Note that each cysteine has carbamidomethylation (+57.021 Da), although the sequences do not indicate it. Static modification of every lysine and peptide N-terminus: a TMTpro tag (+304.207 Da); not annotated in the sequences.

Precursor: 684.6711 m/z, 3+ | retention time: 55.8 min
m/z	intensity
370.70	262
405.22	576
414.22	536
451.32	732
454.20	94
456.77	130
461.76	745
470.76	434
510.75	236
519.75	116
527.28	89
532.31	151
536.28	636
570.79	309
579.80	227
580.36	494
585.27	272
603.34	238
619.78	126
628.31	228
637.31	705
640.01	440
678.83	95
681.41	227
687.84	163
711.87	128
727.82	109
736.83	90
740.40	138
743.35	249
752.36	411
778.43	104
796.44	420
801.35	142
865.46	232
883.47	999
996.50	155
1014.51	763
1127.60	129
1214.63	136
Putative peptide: S[Phospho]ASAHSIMSDTEK, 75%; alternatively SAS[Phospho]AHSIMSDTEK, 20%
The doubt is over which residue is modified.
Species: Plasmodium falciparum
What each peak is for the first candidate: 883.47 = y5, 1014.51 = y6, 451.32 = y1, 637.31 = b10-98^2, 536.28 = b8-98^2, 414.22 = b6-98^2, 580.36 = y2, 470.76 = b7-98^2, 796.44 = y4, 752.36 = b12-98^2, 585.27 = b8^2, 370.70 = b5-98^2, 603.34 = b4-98, 510.75 = b7-18^2, 865.46 = y5-18, 681.41 = y3, 579.80 = b9-98^2, 687.84 = b11-98^2, 996.50 = y6-18, 532.31 = b3-98, 801.35 = b12^2, 740.40 = b5-98, 1214.63 = y8, 1127.60 = y7, 711.87 = y10^2, 619.78 = b9-18^2, 519.75 = b7^2, 727.82 = b11-18^2, 778.43 = y4-18, 454.20 = b6-18^2, 736.83 = b11^2

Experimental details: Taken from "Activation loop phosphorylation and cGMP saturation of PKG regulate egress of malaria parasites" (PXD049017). Sample organism: Plasmodium falciparum 3D7. Sample details: strain: 3D7; material: schizonts; treatment: compound 2 for 2 h then washout for 15 min; extract: phosphopeptides (SMOAC TiO2 and Fe-NTA), high pH reversed-phase fraction; tmt mix: PKG-GFP control, pkg T695A and pkg T695E lines (rapamycin treated), 3 biological x 2 technical replicates; fraction: 4. Proteins were proteolysed with trypsin. Acquired on Orbitrap Eclipse with CID.